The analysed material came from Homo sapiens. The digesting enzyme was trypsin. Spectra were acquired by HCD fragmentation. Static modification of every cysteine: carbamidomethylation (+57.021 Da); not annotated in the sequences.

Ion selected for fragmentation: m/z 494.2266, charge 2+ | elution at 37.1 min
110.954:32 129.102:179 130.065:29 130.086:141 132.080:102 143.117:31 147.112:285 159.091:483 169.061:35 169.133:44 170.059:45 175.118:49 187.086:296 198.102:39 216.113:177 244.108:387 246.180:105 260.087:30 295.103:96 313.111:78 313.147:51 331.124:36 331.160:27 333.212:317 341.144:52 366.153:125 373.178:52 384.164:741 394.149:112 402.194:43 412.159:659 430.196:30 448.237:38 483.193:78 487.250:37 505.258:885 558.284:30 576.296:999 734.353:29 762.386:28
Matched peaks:
147.112 y(1)
246.180 y(2)
333.212 y(3)
448.237 y(4)
505.258 y(5)
576.296 y(6)
169.061 b(2)
412.159 b(4)
483.193 b(5)
129.102 y(1)-H2O
130.086 y(1)-NH3
487.250 y(5)-H2O
558.284 y(6)-H2O
373.178 y(7)-NH3^2
430.196 y(9)-NH3^2
394.149 b(4)-H2O
384.164 a(4)
216.113 internal GW-CO
244.108 internal GW
260.087 internal GDS
331.124 internal AGDS
159.091 imm W
Putative peptide: [-17.0265]-QGGWAGDSVK 0.99
Molecular formula: C43H62N12O15 | Precursor mass error: -7.2 ppm | Taxon: Homo sapiens | Precursor neutral mass: 986.439 Da | Residues whose order the peaks leave open: Q1-G2, G3-W4